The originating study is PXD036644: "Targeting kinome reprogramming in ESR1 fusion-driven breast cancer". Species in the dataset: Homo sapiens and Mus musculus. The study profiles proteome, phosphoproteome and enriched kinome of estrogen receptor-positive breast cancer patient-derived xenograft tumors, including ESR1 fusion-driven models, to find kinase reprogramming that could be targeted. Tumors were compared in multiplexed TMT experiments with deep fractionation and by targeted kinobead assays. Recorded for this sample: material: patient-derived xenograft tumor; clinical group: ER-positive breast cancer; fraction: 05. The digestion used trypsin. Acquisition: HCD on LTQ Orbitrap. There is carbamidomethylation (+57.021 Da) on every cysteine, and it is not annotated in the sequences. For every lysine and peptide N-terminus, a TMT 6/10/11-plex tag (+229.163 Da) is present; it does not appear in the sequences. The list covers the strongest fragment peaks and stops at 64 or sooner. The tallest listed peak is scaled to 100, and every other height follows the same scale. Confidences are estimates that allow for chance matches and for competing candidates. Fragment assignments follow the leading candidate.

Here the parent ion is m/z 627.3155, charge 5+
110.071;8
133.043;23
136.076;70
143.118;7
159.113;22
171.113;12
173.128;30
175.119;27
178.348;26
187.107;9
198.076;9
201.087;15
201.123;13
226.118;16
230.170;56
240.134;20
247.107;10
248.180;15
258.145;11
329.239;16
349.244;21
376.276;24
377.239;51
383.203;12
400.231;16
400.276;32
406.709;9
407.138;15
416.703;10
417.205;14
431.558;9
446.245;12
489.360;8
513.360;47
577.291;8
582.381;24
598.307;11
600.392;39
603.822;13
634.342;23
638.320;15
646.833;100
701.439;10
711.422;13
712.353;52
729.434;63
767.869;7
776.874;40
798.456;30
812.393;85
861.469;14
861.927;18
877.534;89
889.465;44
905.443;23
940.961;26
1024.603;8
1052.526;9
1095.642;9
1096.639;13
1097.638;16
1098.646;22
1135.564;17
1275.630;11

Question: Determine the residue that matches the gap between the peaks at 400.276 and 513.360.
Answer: The residue mass of leucine or isoleucine (L/I) is 113.084, which matches the gap of 113.084.

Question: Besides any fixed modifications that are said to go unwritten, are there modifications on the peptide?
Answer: No, none to report.

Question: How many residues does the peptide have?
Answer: 25 residues in total.

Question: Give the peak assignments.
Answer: y1 175.119 | y3 400.231 | y5 634.342 | y9++ 598.307 | y10++ 646.833 | y10+++ 431.558 | y11++ 712.353 | y12++ 776.874 | y13++ 812.393 | y14++ 861.927 | y15++ 905.443 | y16++ 940.961 | b1 329.239 | b2 400.276 | b3 513.360 | b4 600.392 | b5 729.434 | b6 889.465 | b7 1052.526 | y3-NH3 383.203 | y10-NH3 1275.630 | y10-NH3++ 638.320 | y12-H2O++ 767.869 | b4-H2O 582.381 | b5-H2O 711.422 | b8-H2O 1135.564 | a5 701.439 | a6 861.469 | VA-CO internal 143.118 | SV-CO internal 159.113 | VA internal 171.113 | LS-CO internal 173.128 | SV internal 187.107 | AE internal 201.087 | LS internal 201.123 | PQ internal 226.118 | VAS-H2O internal 240.134 | VAS internal 258.145 | imm H 110.071 | imm C(cam) 133.043 | imm Y 136.076 | cleaved tag 230.170

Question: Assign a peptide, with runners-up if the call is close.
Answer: VALSECYTVASVAEMPQNYRPHPQR
Assignment confidence: 0.99

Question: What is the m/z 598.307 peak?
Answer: At m/z 598.307 the ion is y9++, which denotes the last 9 residues (QNYRPHPQR), charge 2+.

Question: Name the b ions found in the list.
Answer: b1, b2, b3, b4, b5, b6 and b7.

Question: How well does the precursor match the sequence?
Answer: The expected m/z is 627.3169, making the error -2.3 ppm.